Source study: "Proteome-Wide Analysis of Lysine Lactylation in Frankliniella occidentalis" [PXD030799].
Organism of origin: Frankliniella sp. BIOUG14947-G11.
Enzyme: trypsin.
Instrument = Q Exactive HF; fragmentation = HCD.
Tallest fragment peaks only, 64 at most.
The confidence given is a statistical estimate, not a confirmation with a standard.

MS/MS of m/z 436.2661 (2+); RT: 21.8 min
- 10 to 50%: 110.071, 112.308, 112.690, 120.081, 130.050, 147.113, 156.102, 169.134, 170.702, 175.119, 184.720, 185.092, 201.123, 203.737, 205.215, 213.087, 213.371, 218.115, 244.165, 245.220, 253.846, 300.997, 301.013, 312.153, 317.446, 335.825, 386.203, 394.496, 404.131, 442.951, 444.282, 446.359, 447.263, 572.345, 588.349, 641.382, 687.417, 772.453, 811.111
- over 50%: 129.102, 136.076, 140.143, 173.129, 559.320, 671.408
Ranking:
1) VTVQK[Lactyl]PK (prob. 90%)
Elemental formula: C39H70N10O12
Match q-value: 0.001
Order not shown by the fragments: none
Fragment annotation: 129.102 y1-H2O | 147.113 y1 | 173.129 a2 | 201.123 b2 | 244.165 y2 | 444.282 y3 | 572.345 y4 | 671.408 y5 | 772.453 y6